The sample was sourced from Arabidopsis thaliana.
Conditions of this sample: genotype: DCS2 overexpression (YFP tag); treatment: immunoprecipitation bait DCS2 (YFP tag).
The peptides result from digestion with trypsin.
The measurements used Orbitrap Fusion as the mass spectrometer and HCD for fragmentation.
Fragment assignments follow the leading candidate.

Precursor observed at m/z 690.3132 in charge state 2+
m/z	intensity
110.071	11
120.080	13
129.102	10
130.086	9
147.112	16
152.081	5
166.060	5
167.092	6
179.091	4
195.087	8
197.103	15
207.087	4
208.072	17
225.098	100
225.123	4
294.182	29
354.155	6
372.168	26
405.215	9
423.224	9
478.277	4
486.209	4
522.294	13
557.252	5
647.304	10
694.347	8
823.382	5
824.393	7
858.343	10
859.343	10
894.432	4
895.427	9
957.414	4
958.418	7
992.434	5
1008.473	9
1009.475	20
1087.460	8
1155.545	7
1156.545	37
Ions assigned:
225.098 b(2)
294.182 y(2)
372.168 b(3)
147.112 y(1)
197.103 a(2)
120.080 imm F
522.294 y(4)
110.071 imm H
859.343 b(8) isotope
129.102 y(1)-H2O
858.343 b(8)
1008.473 y(9)
405.215 y(3)-H2O
423.224 y(3)
130.086 y(1)-NH3
694.347 y(6)
1155.545 y(10)
354.155 b(3)-H2O
823.382 y(7)
557.252 b(5)
486.209 b(4)
894.432 y(8)
207.087 b(2)-H2O
957.414 b(9)
Top hit: SHFNAEGDVEFK
Certainty: 99%
Elemental formula: C61H86N16O21; Precursor mass error: -2.5 ppm; Share of listed intensity explained: 68%; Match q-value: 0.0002; Peptide ends: one end was not made by the enzyme